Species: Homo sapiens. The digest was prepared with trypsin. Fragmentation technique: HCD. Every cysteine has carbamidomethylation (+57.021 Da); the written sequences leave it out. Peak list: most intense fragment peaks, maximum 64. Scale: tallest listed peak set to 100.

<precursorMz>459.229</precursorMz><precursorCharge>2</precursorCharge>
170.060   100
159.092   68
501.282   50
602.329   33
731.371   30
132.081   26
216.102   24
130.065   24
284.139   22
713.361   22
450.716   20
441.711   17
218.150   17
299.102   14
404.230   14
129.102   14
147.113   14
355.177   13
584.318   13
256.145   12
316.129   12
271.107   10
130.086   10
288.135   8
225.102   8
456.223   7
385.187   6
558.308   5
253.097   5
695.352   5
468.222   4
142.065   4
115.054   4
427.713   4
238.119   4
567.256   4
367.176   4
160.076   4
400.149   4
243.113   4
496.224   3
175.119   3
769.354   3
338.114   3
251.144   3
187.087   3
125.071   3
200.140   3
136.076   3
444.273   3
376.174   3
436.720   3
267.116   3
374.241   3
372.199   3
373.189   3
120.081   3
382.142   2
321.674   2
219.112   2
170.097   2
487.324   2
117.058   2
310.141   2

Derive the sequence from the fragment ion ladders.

Neutral precursor mass: 916.443 Da, from m/z 459.229 at charge 2+.

Stepping through the y ions from the C-terminus, beginning from water plus a proton (19.018):
y1 147.113: +128.095 = K
y2 218.150: +71.037 = A
y3 404.230: +186.080 = W
y4 501.282: +97.052 = P
y5 602.329: +101.047 = T
y6 731.371: +129.042 = E
Last y ion to MH+: 186.08 = W

Assigned peptide WETPWAK, theoretical mass 916.444 Da.

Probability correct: 99%
Assigned peaks: y1 147.113; y2 218.150; y3 404.230; y4 501.282; y4²⁺ 251.144; y5 602.329; y6 731.371; b2 316.129; y1-H2O 129.102; y1-NH3 130.086; y2-H2O 200.140; y5-H2O 584.318; y6-H2O 713.361; b4-H2O 496.224; a2 288.135; precursor-NH3²⁺ 450.716; int. PW-CO 256.145; int. PW 284.139; int. PWA 355.177; int. TPW-H2O 367.176; int. TPW 385.187; int. TPWA 456.223; imm. W 159.092